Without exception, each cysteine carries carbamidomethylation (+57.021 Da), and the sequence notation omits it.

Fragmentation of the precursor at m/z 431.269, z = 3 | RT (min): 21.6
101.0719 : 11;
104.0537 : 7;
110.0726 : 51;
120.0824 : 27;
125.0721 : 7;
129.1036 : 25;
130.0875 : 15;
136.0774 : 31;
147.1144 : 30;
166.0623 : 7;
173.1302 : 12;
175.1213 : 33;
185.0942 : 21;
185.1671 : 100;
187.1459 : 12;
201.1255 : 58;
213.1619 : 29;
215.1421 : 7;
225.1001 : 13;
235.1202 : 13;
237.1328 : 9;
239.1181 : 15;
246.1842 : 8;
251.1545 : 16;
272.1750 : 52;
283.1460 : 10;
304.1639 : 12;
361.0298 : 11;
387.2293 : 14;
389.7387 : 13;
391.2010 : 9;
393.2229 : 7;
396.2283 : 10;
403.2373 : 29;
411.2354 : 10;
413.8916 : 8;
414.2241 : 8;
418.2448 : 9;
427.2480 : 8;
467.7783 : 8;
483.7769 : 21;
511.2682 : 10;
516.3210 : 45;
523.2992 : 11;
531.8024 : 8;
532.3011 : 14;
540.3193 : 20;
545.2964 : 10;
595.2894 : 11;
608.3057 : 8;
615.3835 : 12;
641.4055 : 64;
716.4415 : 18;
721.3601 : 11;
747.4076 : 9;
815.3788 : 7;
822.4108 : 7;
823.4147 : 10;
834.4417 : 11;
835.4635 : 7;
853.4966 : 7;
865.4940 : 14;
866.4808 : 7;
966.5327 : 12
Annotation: 101.0719 -> Q immonium; 110.0726 -> H immonium; 129.1036 -> y1-H2O; 130.0875 -> y1-NH3; 147.1144 -> y1; 185.1671 -> a2; 213.1619 -> b2; 246.1842 -> y2; 389.7387 -> y7++; 396.2283 -> int(PGQI); 403.2373 -> b8++; 483.7769 -> y9++; 531.8024 -> y10-NH3++; 540.3193 -> y10++; 641.4055 -> y6; 865.4940 -> y8
Call: IVITSHPGQIVK
Reliability: confident, 99%
Mods: none
Calculated monoisotopic mass: 1290.7660 Da
Intensity explained: 40%
Bonds covered: 8 of 11
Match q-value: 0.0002
Source protein: DnaJ homolog subfamily A member 1 (DNAJA1, P31689)
Species: Homo sapiens
Neutral mass: 1290.785 Da
Order not shown by the fragments: I1-V2, P7-G8, Q9-I10

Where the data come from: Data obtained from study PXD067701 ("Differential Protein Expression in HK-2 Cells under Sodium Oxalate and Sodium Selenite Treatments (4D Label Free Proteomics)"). Sample: Homo sapiens. Recorded for this sample: strain: HK-2; material: cells. The proteins had been digested by trypsin. The fragmentation method was HCD, and the measurements were made on Q Exactive.